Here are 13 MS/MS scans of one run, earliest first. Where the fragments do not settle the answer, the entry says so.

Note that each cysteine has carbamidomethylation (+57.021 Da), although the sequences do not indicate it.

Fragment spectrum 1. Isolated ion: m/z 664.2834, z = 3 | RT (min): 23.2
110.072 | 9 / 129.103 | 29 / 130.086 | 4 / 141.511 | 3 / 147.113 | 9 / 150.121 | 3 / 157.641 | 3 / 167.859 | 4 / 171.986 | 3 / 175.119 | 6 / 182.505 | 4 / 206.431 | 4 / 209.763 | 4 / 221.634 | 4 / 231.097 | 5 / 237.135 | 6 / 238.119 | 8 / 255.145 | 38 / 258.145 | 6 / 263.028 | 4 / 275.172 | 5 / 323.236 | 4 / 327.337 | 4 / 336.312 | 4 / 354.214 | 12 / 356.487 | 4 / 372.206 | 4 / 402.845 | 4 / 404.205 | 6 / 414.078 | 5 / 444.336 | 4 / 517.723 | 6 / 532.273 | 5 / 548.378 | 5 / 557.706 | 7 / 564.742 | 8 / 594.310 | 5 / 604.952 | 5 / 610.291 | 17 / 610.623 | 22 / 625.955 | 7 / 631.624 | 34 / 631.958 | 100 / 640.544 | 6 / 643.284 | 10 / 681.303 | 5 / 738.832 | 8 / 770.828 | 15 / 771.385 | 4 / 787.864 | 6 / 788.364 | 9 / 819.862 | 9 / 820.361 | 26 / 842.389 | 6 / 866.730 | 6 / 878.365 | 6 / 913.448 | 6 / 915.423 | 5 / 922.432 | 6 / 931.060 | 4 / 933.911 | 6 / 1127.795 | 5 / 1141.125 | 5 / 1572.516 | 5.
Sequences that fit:
1. S[Phospho]GKVTEEEEDM[Oxidation]KQEQK (99%)
Bonds covered: 6 of 15 | Order taken from the database: S1-K3, V4-E9, M11-K12, Q13-E14
Ions assigned: 255.145: b3-H3PO4; 631.624: parent-H3PO4+++; 129.103: y1-H2O; 354.214: b4-H3PO4; 819.862: y13++; 788.364: y13-CH4SO++ iso1; 147.113: y1; 258.145: y2-NH3; 787.864: y13-CH4SO++; 922.432: y7; 404.205: y6++; 517.723: y8-NH3++; 842.389: b8-H3PO4; 275.172: y2; 681.303: b12-H3PO4++; 532.273: y4; 130.086: y1-NH3; 372.206: y6-CH4SO++

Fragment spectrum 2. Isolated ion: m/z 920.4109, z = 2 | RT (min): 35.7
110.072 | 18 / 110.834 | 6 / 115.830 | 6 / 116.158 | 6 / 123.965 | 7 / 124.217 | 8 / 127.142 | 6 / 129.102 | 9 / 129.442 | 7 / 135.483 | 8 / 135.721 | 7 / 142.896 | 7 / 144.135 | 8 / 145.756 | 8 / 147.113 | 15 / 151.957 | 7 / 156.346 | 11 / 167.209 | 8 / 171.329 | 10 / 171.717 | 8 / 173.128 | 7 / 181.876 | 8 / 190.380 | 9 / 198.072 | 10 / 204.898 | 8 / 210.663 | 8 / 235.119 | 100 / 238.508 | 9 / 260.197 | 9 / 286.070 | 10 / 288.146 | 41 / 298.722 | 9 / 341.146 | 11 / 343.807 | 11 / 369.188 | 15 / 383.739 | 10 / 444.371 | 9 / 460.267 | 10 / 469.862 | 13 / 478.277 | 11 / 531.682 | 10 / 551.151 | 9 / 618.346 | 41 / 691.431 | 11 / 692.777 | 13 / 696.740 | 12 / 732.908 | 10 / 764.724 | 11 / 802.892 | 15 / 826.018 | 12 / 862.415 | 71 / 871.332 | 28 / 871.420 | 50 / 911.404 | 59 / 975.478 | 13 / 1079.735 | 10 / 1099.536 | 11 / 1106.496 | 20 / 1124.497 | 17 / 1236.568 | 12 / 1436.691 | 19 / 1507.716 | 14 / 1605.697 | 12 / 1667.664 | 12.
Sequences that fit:
1. HPASLSSSGSSGS[Phospho]PSSSIK (65%)
2. HPASLSSSGSS[Phospho]GSPSSSIK (15%)
3. HPASLSSSGS[Phospho]SGSPSSSIK (10%)
Positional isomers that this scan does not fully resolve.
Ions assigned, assuming the first: 235.119: b2; 871.420: parent-H3PO4++; 288.146: b3-H2O; 618.346: y6; 1436.691: y16-H3PO4; 110.072: H immonium; 1124.497: b13-H3PO4; 147.113: y1; 802.892: y18-H3PO4++; 1507.716: y17-H3PO4; 975.478: y11-H3PO4; 1605.697: y17; 1236.568: y14-H3PO4; 260.197: y2; 129.102: y1-H2O

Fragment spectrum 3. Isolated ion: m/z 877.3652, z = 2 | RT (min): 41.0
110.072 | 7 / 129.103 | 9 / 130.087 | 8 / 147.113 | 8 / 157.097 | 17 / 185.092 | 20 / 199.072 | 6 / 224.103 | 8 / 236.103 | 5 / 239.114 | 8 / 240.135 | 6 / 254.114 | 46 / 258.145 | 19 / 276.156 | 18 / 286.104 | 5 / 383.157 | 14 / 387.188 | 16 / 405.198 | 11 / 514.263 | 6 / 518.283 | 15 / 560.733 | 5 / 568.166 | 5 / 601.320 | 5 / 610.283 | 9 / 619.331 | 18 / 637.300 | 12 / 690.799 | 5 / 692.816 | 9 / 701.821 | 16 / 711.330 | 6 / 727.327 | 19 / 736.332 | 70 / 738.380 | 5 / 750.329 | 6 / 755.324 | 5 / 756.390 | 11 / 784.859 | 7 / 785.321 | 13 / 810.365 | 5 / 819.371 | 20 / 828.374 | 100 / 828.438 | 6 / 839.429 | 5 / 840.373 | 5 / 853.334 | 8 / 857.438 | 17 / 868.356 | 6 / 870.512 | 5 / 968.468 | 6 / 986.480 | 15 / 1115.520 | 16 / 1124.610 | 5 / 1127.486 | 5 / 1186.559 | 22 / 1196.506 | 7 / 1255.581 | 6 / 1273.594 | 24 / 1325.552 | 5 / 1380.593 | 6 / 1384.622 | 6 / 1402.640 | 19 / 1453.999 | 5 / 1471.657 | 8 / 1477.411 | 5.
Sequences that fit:
1. SPS[Phospho]ESAEETHTLEEK (99%)
Bonds covered: 13 of 14 | Order taken from the database: S1-P2
Ions assigned: 828.374: parent-H3PO4++; 736.332: y13-H3PO4++; 254.114: b3-H3PO4; 1273.594: y11; 1186.559: y10; 185.092: b2; 1402.640: y12; 258.145: y2-H2O; 276.156: y2; 619.331: y5; 857.438: y7; 157.097: a2; 701.821: y12++; 387.188: y3-H2O; 1115.520: y9; 518.283: y4; 986.480: y8; 383.157: b4-H3PO4; 785.321: y13++; 637.300: y11++; 756.390: y6; 405.198: y3; 129.103: y1-H2O; 692.816: y12-H2O++; 1471.657: y13-H3PO4; 130.087: y1-NH3; 239.114: int(TH); 147.113: y1; 110.072: H immonium; 784.859: y14-H3PO4++; 1380.593: b13-H3PO4; 968.468: y8-H2O; 1255.581: y11-H2O; 1384.622: y12-H2O; 868.356: parent-H2O++; 839.429: y7-H2O; 755.324: b14-H3PO4++; 690.799: b13-H3PO4++; 738.380: y6-H2O; 601.320: y5-H2O; 568.166: b5

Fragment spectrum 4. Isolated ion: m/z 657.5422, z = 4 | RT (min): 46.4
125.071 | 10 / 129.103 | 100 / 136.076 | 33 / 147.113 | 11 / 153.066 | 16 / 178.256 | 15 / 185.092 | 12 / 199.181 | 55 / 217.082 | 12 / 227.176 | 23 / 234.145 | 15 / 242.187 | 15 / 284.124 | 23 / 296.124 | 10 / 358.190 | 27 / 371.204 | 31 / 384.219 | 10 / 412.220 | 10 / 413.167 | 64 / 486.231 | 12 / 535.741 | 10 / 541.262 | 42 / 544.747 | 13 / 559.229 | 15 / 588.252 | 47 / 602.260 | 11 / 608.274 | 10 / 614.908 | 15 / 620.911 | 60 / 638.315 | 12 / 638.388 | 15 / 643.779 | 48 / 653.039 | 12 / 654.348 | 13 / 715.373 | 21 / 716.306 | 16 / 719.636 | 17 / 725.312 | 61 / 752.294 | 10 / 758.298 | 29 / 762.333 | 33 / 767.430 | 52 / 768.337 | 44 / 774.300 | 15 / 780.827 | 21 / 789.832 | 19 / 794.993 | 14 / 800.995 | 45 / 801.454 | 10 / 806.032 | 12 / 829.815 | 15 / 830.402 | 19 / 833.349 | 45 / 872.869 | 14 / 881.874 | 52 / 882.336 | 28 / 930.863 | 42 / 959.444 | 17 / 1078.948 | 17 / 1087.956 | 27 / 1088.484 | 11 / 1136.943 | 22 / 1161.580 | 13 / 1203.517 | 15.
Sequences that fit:
1. LLKPGEEPSEYT[Phospho]DEEDTKDHSK (99%)
Bonds covered: 15 of 21 | Order taken from the database: P4-E6, S9-E10, Y11-T12, T17-K18
Ions assigned: 129.103: y1-H2O; 413.167: int(PGEE); 725.312: y12-H3PO4++; 620.911: y15+++; 199.181: a2; 767.430: b7; 881.874: y15-H3PO4++; 643.779: y11-H3PO4++; 833.349: y14-H3PO4++; 800.995: y20+++; 930.863: y15++; 136.076: Y immonium; 371.204: y3; 758.298: y19+++; 882.336: y14++; 1087.956: y19-H3PO4++; 358.190: y6++; 227.176: b2; 284.124: int(PGE); 1136.943: y19++; 715.373: y6; 789.832: y13-H3PO4++; 830.402: y7; 959.444: y8; 234.145: y2; 242.187: int(LK); 774.300: y12++; 638.388: b6; 829.815: y13-H2O++; 1203.517: y10; 544.747: y9++; 486.231: y4; 653.039: parent-H2O++++; 185.092: int(PS); 217.082: int(SE); 1088.484: y9; 602.260: y10++; 147.113: y1; 535.741: y9-H2O++; 384.219: b7++; 412.220: int(KPGE)

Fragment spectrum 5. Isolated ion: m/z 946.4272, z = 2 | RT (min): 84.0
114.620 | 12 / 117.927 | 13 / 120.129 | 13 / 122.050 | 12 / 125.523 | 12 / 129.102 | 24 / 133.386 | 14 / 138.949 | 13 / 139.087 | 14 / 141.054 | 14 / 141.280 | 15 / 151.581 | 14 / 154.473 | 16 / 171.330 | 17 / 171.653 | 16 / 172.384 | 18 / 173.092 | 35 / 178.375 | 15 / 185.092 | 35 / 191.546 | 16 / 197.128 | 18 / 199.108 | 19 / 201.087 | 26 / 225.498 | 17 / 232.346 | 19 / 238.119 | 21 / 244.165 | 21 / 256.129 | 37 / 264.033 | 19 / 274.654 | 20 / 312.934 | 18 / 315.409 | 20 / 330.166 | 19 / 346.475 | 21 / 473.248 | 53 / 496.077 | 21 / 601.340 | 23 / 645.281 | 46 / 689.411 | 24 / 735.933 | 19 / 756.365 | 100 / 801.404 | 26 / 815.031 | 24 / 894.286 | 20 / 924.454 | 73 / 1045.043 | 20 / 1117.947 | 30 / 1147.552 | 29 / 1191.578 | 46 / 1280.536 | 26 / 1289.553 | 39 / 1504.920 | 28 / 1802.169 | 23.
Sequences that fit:
1. TTATLDPTS[Phospho]PAPGEGPSGR (85%)
2. something unlisted (15%)
Bonds covered: 5 of 18 | Order taken from the database: T1-D6, P7-T8, P10-A11, P12-E14, G15-R19
Ions assigned: 756.365: y8; 924.454: y10; 473.248: y5; 1191.578: y13-H3PO4; 645.281: y13++; 1289.553: y13; 256.129: b3-H2O; 185.092: b2-H2O; 801.404: b8; 330.166: int(TLD)

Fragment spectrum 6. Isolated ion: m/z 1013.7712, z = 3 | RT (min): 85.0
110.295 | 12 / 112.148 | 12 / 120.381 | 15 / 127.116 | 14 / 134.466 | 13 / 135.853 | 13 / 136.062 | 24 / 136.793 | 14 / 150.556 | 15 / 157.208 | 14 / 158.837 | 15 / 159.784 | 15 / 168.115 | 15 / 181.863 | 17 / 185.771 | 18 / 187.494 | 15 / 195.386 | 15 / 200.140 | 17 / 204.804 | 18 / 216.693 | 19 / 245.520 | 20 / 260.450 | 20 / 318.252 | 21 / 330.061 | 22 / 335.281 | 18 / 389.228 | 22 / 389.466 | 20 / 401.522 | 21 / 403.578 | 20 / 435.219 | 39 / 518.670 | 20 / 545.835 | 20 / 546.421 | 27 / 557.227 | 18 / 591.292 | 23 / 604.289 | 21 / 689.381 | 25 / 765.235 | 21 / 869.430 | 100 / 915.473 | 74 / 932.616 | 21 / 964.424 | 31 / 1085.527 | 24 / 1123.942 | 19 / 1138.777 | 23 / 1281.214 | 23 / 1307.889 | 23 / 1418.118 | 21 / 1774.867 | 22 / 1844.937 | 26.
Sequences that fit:
1. AKDQPDGTSLS[Phospho]PAQS[Phospho]PSQSQPPAACTPR (20%)
2. AKDQPDGTSLS[Phospho]PAQSPS[Phospho]QSQPPAACTPR (5%)
3. AKDQPDGTSLS[Phospho]PAQSPSQS[Phospho]QPPAACTPR (5%)
4. something unlisted (70%)
Positional isomers that this scan does not fully resolve.
Ions assigned, assuming the first: 869.430: y8; 435.219: y8++; 604.289: y5; 200.140: b2

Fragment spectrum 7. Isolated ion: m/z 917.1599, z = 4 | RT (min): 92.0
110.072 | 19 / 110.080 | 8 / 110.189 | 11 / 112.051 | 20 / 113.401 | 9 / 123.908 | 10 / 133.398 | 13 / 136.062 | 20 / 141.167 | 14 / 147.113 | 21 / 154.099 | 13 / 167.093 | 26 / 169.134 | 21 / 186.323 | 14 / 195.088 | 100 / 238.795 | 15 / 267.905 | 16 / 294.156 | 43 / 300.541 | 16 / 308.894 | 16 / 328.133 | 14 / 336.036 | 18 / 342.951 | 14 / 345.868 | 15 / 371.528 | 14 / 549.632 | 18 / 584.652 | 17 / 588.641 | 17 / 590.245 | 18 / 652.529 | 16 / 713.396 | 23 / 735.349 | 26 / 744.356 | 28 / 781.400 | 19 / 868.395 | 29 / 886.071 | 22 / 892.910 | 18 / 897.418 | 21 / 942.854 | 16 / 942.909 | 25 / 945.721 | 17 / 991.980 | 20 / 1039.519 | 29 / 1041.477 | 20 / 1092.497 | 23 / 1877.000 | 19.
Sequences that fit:
1. GHVTWSLHGPENATPVPDS[Phospho]PDGKS[Phospho]PDNHSQTLK (75%)
2. GHVTWSLHGPENAT[Phospho]PVPDSPDGKS[Phospho]PDNHSQTLK (5%)
3. something unlisted (20%)
Positional isomers that this scan does not fully resolve.
Ions assigned, assuming the first: 195.088: b2; 294.156: b3; 1039.519: y9; 744.356: b14++; 167.093: a2; 735.349: b14-H2O++; 942.909: y17-H3PO4++; 713.396: y6; 147.113: y1; 110.072: H immonium; 781.400: b7

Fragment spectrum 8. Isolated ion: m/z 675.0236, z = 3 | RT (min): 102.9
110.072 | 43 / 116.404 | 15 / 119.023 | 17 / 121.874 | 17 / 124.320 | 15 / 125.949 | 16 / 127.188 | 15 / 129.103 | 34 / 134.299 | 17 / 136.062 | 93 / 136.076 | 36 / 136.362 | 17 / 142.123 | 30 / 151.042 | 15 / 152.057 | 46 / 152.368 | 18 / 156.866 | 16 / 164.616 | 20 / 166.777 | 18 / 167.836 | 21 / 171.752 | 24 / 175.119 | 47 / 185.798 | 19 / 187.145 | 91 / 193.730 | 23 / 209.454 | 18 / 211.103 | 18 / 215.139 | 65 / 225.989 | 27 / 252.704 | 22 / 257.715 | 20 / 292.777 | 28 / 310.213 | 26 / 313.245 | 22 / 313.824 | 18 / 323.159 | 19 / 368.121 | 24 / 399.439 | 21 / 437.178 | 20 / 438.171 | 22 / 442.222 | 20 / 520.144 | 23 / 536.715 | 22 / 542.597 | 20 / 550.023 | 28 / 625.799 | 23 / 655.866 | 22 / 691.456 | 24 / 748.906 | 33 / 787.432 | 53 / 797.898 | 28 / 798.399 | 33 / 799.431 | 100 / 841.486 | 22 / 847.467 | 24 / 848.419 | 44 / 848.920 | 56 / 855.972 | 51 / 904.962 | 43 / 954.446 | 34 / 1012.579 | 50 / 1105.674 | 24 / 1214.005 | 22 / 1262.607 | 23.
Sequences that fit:
1. LTLTSSQS[Phospho]LPKPSSQGLAK (45%)
2. LTLTSS[Phospho]QSLPKPSSQGLAK (35%)
3. LTLTS[Phospho]SQSLPKPSSQGLAK (15%)
Positional isomers that this scan does not fully resolve.
Ions assigned, assuming the first: 799.431: y16-H3PO4++; 187.145: a2; 215.139: b2; 848.920: y16++ iso1; 787.432: y8; 855.972: y17-H3PO4++; 1012.579: y10; 848.419: y16++; 904.962: y17++; 129.103: y1-H2O; 748.906: y15-H3PO4++; 798.399: y15++ iso1; 797.898: y15++; 310.213: b3-H2O

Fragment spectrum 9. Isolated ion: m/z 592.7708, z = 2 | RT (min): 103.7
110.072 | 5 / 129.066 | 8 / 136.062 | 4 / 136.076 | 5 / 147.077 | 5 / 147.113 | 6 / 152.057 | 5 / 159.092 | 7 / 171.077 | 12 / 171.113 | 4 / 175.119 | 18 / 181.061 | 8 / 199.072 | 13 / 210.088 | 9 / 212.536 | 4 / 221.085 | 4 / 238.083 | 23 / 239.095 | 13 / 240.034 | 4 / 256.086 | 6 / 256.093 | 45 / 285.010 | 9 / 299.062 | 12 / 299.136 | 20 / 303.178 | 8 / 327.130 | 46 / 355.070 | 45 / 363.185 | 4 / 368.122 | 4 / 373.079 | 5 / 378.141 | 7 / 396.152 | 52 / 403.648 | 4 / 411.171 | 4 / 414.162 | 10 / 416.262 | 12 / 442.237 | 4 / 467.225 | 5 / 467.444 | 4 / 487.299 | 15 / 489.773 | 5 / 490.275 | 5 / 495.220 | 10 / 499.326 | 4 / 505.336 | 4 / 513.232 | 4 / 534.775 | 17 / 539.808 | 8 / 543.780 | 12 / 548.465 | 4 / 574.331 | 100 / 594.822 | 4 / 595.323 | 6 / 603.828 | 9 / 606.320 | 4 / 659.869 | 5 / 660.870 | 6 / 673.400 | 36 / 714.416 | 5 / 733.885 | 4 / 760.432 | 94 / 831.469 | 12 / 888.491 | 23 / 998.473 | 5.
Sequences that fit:
1. [Acetyl]-SS[Phospho]GASVSALQR (50%)
2. [Acetyl]-S[Phospho]SGASVSALQR (45%)
Positional isomers that this scan does not fully resolve.
Ions assigned, assuming the first: 574.331: y5; 760.432: y7; 327.130: b4-H3PO4; 256.093: b3-H3PO4; 673.400: y6; 888.491: y9; 175.119: y1; 487.299: y4; 199.072: b2-H3PO4; 831.469: y8; 416.262: y3; 543.780: parent-H3PO4++; 414.162: b5-H3PO4; 129.066: int(GA); 303.178: y2; 513.232: b6-H3PO4

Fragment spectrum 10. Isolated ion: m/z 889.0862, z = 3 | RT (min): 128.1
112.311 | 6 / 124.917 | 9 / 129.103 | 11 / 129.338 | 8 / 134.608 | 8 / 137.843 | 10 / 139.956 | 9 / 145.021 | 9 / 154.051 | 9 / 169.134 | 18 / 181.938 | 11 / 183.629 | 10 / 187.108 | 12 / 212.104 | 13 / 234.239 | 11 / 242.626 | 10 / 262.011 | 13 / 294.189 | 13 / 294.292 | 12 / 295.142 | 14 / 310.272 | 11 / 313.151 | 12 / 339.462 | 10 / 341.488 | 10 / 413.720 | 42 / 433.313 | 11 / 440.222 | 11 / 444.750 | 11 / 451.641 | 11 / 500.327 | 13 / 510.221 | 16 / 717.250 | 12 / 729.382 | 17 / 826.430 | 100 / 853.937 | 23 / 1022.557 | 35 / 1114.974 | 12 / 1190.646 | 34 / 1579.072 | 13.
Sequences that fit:
1. TPTPSTPGDTQPNT[Phospho]PAPVPPAEDGIK (20%)
2. T[Phospho]PTPSTPGDTQPNTPAPVPPAEDGIK (15%)
3. TPT[Phospho]PSTPGDTQPNTPAPVPPAEDGIK (10%)
4. TPTPST[Phospho]PGDTQPNTPAPVPPAEDGIK (10%)
5. something unlisted (45%)
Positional isomers that this scan does not fully resolve.
Ions assigned, assuming the first: 826.430: y8; 413.720: y8++; 1022.557: y10; 1190.646: y12; 729.382: y7; 510.221: int(PPAED); 129.103: y1-H2O

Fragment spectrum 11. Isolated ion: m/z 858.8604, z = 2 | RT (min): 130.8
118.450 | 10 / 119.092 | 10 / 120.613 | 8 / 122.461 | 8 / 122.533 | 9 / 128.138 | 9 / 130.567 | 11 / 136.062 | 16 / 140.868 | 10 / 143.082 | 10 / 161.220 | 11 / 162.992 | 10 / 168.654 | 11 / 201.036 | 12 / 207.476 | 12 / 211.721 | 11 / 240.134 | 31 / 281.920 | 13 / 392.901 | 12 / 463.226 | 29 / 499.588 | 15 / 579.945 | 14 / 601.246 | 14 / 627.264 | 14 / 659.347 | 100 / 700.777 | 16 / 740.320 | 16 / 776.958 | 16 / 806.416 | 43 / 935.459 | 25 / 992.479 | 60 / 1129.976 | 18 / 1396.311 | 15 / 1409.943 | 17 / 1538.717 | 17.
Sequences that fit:
1. VDDDS[Phospho]LGEFPVSNSR (90%)
Bonds covered: 5 of 14 | Order taken from the database: V1-L6, P10-V11, S12-R15
Ions assigned: 659.347: y6; 992.479: y9; 806.416: y7; 463.226: y4; 935.459: y8; 627.264: b6-H3PO4

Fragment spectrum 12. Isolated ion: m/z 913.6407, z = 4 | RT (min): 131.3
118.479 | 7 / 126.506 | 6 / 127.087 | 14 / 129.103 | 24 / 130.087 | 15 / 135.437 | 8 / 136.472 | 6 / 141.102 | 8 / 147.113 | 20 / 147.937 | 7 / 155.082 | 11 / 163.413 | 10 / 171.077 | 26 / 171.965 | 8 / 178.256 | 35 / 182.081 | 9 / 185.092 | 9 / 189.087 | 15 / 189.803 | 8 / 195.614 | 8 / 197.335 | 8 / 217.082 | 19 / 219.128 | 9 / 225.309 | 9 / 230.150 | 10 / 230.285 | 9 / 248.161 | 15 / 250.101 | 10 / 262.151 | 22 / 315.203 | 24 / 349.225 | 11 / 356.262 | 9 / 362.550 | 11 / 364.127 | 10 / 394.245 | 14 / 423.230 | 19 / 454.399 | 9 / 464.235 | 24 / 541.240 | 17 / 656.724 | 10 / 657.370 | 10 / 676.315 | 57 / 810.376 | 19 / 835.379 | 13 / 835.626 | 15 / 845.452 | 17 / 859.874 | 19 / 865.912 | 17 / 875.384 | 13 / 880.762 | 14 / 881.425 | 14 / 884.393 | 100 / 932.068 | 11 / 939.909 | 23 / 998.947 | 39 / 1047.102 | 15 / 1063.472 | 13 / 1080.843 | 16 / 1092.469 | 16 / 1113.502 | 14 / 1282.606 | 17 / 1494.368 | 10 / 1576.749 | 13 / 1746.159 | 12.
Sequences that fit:
1. TDPS[Phospho]LDLHS[Phospho]LSSIETQPAQEEHREDPDSETK (20%)
2. TDPS[Phospho]LDLHSLS[Phospho]SIETQPAQEEHREDPDSETK (20%)
3. TDPS[Phospho]LDLHSLSS[Phospho]IETQPAQEEHREDPDSETK (15%)
4. TDPSLDLHS[Phospho]LS[Phospho]SIETQPAQEEHREDPDSETK (15%)
5. something unlisted (30%)
Positional isomers that this scan does not fully resolve.
Ions assigned, assuming the first: 884.393: y15++; 676.315: y6; 998.947: y17++; 464.235: y4; 129.103: y1-H2O; 939.909: y16-NH3++; 147.113: y1; 217.082: b2; 130.087: y1-NH3; 189.087: a2; 248.161: y2; 1063.472: y18++; 875.384: y15-H2O++; 230.150: y2-H2O

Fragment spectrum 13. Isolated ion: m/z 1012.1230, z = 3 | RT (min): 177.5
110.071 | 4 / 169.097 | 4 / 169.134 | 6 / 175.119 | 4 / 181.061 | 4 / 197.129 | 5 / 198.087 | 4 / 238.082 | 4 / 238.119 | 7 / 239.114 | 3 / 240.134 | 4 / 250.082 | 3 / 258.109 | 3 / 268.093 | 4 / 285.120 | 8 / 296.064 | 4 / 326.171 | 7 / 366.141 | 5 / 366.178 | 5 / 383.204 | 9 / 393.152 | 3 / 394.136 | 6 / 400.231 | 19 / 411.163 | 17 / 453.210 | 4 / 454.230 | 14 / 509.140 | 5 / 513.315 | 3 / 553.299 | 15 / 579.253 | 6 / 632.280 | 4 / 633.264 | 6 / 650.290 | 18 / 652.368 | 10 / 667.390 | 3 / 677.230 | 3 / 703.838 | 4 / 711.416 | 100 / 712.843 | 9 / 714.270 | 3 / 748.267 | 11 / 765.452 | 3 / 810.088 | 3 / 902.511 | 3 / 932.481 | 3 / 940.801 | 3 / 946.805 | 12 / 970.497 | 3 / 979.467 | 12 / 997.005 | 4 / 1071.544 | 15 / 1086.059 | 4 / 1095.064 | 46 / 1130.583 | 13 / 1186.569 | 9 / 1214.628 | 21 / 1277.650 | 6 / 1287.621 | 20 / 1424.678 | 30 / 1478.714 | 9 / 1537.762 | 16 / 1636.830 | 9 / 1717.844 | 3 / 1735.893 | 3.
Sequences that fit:
1. S[Phospho]QSGS[Phospho]PAAPVEQVVIHTDTSGDPTLPQR (90%)
2. SQS[Phospho]GS[Phospho]PAAPVEQVVIHTDTSGDPTLPQR (5%)
Positional isomers that this scan does not fully resolve.
Bonds covered: 18 of 27 | Order taken from the database: S1-Q2, S3-S5, P6-A7, P9-V10, S20-D22, P23-T24, P26-Q27
Ions assigned, assuming the first: 711.416: y6; 1095.064: y20++; 1424.678: y13; 1214.628: y23++; 1287.621: y12; 400.231: y3; 1537.762: y14; 1071.544: y10; 553.299: int(PVEQV); 454.230: int(PVEQ); 1130.583: y21++; 979.467: parent-H3PO4+++; 748.267: b8-H3PO4; 652.368: int(PVEQVV); 1186.569: y11; 383.204: y3-NH3; 1636.830: y15; 712.843: y13++; 285.120: b3-H3PO4; 326.171: int(PVE); 169.134: int(PV-CO); 1277.650: y25-H3PO4++; 509.140: b5-H3PO4; 197.129: int(PV); 1086.059: y20-H2O++; 175.119: y1; 703.838: y13-H2O++; 296.064: b2; 169.097: int(PA); 110.071: H immonium; 240.134: int(PAA); 198.087: b2-H3PO4; 997.005: y18++; 677.230: b7-H3PO4; 970.497: y9; 1735.893: y16; 932.481: y17++; 258.109: int(EQ); 513.315: y4; 239.114: int(HT)

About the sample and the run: The sample originates from Mus musculus. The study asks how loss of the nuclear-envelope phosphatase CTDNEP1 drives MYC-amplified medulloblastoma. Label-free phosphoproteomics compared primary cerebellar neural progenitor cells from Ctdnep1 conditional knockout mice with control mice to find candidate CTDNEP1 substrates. Experimental condition: material: cerebellar neural progenitor cells (primary culture); extract: phosphopeptides. Enzymatic digestion was performed using trypsin. The instrument was LTQ Orbitrap Elite.